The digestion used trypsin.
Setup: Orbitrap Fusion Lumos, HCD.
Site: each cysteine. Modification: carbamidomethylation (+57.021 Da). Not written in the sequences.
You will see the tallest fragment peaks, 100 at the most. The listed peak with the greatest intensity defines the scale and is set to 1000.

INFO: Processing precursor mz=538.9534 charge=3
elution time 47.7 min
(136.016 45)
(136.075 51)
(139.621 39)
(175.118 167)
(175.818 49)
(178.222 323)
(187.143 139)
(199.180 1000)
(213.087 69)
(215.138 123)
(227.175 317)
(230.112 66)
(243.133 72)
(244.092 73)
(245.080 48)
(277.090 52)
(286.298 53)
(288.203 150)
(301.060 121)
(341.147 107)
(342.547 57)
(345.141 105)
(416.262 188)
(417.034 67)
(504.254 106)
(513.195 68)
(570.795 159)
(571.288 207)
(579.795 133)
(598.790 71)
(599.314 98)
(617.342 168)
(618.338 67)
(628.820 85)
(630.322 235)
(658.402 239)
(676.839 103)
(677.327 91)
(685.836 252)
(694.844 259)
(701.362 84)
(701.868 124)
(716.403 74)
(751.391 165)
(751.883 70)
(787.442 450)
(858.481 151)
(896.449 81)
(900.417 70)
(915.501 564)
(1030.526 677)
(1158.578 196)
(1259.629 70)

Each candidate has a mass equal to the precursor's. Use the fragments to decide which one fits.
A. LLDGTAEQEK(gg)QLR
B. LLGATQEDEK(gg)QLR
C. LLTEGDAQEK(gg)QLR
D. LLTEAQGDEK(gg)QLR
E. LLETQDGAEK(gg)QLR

Result: E, LLETQDGAEK(gg)QLR. The b and y ions that match come to 9 for A, 8 for B, 11 for C, 10 for D and 15 for E.

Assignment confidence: very strong
Ion assignments:
- y1, 175.118
- a2, 199.180
- internal LE-CO, 215.138
- b2, 227.175
- internal TQ, 230.112
- internal LE, 243.133
- internal QD, 244.092
- y2, 288.203
- internal TQD, 345.141
- y3, 416.262
- y9-H2O^2, 570.795
- y9-NH3^2, 571.288
- y9^2, 579.795
- y10^2, 630.322
- y4, 658.402
- y11-H2O^2, 685.836
- y11^2, 694.844
- y12^2, 751.391
- y5, 787.442
- y6, 858.481
- y7, 915.501
- y8, 1030.526
- y9, 1158.578
- y10, 1259.629